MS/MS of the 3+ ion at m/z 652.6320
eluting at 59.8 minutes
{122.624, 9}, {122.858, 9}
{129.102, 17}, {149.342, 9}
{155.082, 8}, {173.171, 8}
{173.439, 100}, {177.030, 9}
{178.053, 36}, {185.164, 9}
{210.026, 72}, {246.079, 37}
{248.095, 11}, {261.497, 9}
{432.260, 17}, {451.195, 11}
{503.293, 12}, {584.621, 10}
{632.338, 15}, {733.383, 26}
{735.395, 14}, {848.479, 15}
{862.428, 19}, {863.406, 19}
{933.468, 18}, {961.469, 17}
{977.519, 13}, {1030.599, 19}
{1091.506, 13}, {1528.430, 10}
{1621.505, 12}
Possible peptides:
* EHPSPESVC[Carbamidomethyl]AETEAGSIR [90%]
Mods: carbamidomethylation on C9 | Elemental formula: C79H126N24O32S | Theoretical neutral mass: 1954.8691 Da | Precursor mass error: +2.6 ppm | Matched intensity: 23% | Organism: Mus musculus | Observed mass: 1954.874 Da
Annotated peaks:
432.260 y4
451.195 b4
503.293 y5
632.338 y6
733.383 y7
862.428 y8
863.406 b8
933.468 y9

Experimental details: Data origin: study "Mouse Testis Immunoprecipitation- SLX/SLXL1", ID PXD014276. Sampled organism(s): Mus musculus. Sample conditions: material: testis lysate; treatment: SLX/SLXL1 antibody immunoprecipitation. Digest: trypsin. The method of fragmentation was HCD.